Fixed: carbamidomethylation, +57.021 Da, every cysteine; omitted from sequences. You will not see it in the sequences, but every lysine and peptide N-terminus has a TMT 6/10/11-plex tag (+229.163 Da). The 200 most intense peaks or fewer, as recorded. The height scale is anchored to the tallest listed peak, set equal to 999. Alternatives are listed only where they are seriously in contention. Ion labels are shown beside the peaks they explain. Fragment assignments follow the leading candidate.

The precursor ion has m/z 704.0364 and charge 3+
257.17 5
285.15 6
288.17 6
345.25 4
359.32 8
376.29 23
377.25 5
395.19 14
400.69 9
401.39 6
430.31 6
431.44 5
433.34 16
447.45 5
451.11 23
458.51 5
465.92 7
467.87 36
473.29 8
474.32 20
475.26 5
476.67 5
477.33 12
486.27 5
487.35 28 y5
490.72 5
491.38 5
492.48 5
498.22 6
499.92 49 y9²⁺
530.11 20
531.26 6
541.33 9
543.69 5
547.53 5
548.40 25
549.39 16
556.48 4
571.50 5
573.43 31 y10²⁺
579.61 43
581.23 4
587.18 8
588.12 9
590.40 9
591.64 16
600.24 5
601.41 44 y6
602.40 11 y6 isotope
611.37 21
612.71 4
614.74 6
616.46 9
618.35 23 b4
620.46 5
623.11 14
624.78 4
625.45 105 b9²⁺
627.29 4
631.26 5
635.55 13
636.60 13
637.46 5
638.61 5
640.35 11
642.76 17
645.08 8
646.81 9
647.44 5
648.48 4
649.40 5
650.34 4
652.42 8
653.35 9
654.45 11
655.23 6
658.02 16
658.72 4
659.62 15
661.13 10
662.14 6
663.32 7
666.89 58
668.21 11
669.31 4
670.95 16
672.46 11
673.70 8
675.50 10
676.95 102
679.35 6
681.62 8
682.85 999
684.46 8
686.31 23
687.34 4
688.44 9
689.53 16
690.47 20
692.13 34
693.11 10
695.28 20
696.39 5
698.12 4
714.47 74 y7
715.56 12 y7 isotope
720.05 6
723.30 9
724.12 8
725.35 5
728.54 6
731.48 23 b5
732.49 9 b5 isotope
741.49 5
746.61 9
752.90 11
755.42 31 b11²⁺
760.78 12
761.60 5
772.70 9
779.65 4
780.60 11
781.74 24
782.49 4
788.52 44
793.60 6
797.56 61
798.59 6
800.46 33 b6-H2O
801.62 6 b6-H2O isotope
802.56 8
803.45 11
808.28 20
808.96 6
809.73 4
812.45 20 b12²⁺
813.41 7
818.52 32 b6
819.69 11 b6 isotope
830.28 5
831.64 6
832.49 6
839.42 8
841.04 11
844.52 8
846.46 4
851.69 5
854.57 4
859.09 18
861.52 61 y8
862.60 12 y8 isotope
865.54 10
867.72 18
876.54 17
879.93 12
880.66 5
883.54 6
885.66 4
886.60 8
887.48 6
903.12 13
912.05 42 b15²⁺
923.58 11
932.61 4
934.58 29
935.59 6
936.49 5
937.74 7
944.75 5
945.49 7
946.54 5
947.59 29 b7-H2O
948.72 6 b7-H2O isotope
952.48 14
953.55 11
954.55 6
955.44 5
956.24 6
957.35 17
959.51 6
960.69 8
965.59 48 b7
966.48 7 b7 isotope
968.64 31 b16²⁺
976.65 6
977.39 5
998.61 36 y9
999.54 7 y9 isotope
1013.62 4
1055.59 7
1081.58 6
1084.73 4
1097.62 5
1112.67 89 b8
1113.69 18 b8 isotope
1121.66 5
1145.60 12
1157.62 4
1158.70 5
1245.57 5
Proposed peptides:
1. DTTALSFFHM[Oxidation]LNGAALR 0.99
Modifications: oxidation on M10 | Molecular formula: C91[13C]4H149N24[15N]O27S | Monoisotopic mass: 2109.0880 Da | Error: -0.3 ppm

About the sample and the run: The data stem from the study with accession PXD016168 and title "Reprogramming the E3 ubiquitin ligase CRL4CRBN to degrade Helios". Sample source (organism): Homo sapiens. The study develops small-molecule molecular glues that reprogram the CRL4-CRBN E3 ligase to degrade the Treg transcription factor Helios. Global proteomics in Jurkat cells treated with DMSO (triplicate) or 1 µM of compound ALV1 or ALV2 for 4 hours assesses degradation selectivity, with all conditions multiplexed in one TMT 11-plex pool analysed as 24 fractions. Experimental condition: run type: fraction series; strain: Jurkat; material: cells; health: T-cell acute lymphoblastic leukemia cell line; time: 4 hours; tmt channels: vehicle (DMSO) x3, ALV1 1 µM, ALV2 1 µM; fraction: 14. Cleavage enzyme: trypsin. Instrument and fragmentation method: Orbitrap Fusion Lumos, CID. Fragment m/z values are accurate only to about 0.5.